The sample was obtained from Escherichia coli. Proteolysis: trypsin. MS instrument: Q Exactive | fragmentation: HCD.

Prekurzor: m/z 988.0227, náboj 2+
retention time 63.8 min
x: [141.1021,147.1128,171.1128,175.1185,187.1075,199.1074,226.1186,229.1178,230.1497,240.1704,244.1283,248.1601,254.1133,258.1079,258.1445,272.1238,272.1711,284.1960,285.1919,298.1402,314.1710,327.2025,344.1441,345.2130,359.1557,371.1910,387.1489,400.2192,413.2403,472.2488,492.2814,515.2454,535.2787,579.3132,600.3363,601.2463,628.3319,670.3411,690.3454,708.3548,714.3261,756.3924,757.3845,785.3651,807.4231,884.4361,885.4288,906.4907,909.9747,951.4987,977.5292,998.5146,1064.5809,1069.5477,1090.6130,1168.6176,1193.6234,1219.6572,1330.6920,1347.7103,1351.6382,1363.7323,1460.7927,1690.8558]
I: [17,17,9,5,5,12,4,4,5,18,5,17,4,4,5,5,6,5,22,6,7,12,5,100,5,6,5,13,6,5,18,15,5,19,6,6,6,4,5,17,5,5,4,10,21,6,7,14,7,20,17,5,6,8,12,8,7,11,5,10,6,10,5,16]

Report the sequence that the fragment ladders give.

In neutral form, the 2+ precursor at m/z 988.0227 has a mass of 1974.031 Da.

y ladder from the C-terminus, baseline water + proton = 19.018:
y1 147.1128: +128.0950 = K
y2 248.1601: +101.0473 = T
y3 345.2130: +97.0529 = P
y4 492.2814: +147.0684 = F
y5 579.3132: +87.0318 = S
y6 708.3548: +129.0416 = E
y7 807.4231: +99.0683 = V
y8 906.4907: +99.0676 = V
y9 977.5292: +71.0385 = A
y10 1090.6130: +113.0838 = L/I
y11 1219.6572: +129.0442 = E
y12 1347.7103: +128.0531 = Q
y13 1460.7927: +113.0824 = L/I
y15 1690.8558: +230.0631 = a gap consistent with D + D
Mass difference, last y ion to MH+: 284.18 = perhaps K + R (order unknown)

b ladder, read from the N-terminal end, beginning with a proton (1.007):
b2 285.1919: +284.1846 = perhaps K + R (order unknown)
b3 400.2192: +115.0273 = D
b4 515.2454: +115.0262 = D
b5 628.3319: +113.0865 = L/I
b6 756.3924: +128.0605 = Q
b7 885.4288: +129.0364 = E
b8 998.5146: +113.0858 = L/I
b9 1069.5477: +71.0331 = A
b10 1168.6176: +99.0699 = V

What the steps support is (284.1846 Da)DDLQELAVVESFPTK; they leave the rest open. Leu and Ile weigh the same, so both are written L.

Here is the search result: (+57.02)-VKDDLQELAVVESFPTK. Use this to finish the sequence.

Gap 284.1846 -> (+57.02)-VK (284.185)
Total: 1974.031 Da calculated, 1974.031 Da from the precursor.

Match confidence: fairly confident
Identified fragments: 147.11 y1, 171.11 internal-AV, 199.11 internal-PT, 229.12 internal-DL, 230.15 y2-H2O, 244.13 internal-KD, 248.16 y2, 258.11 internal-QE, 284.20 internal-LAV, 285.19 b2, 314.17 internal-ELA, 327.20 y3-H2O, 344.14 internal-DDL, 345.21 y3, 359.16 internal-KDD, 371.19 internal-LQE, 400.22 b3, 413.24 internal-ELAV, 492.28 y4, 515.25 b4, 535.28 b9 2+, 579.31 y5, 600.34 a5, 628.33 b5, 690.35 y6-H2O, 708.35 y6, 756.39 b6, 807.42 y7, 885.43 b7, 906.49 y8, 909.97 y16 2+, 977.53 y9, 998.51 b8, 1069.55 b9, 1090.61 y10, 1168.62 b10, 1219.66 y11, 1330.69 y12-NH3, 1347.71 y12, 1460.79 y13, 1690.86 y15